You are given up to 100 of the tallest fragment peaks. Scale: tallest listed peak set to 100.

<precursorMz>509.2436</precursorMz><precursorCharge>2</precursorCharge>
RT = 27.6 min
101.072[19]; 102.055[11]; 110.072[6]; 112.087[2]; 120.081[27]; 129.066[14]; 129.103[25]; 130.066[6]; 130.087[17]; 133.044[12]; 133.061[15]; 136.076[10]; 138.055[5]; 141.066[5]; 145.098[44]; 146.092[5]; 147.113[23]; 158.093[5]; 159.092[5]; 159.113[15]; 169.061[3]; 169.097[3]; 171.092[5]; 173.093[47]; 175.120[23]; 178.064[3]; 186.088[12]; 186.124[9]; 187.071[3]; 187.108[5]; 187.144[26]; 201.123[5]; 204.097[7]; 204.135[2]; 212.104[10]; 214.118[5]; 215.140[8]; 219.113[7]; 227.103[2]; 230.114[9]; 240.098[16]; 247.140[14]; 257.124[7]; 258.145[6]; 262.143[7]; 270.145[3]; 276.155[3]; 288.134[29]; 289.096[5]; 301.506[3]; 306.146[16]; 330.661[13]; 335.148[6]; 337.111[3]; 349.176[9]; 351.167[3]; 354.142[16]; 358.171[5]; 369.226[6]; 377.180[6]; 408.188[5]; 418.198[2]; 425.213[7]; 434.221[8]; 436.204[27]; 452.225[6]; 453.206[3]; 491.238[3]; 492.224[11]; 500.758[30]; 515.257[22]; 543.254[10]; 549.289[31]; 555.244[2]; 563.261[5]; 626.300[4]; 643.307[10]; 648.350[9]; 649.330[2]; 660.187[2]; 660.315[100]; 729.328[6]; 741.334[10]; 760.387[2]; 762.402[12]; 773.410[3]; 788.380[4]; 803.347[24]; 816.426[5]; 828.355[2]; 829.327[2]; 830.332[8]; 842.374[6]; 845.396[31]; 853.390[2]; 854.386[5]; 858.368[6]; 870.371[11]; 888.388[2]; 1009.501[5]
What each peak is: y1 at 175.120, y2 at 335.148, y3 at 434.221, y4 at 563.261, y5 at 660.315, y5++ at 330.661, y6 at 788.380, y7 at 845.396, b2 at 173.093, b3 at 230.114, b4 at 358.171, y1-NH3 at 158.093, b3-H2O at 212.104, a2 at 145.098, internal-AGQ at 257.124, Imm-Q at 101.072, Imm-E at 102.055, Imm-R-NH3 at 112.087, Imm-C(cam) at 133.044
Likeliest peptide: TAGQPEVC(cam)R (confidence 99%)
Modified residues: carbamidomethylation on C8 | Theoretical neutral mass: 1016.4709 Da | Precursor error: +1.7 ppm | Source protein: Ubiquitin carboxyl-terminal hydrolase 10 (USP10, Q5ZJN4) | Protein's organism: Gallus gallus | Observed mass: 1016.473 Da | Order not shown by the fragments: T1-A2

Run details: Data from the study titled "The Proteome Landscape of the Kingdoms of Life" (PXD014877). The digest was prepared with trypsin. Peptides were fragmented with HCD and the spectra were recorded on Q Exactive.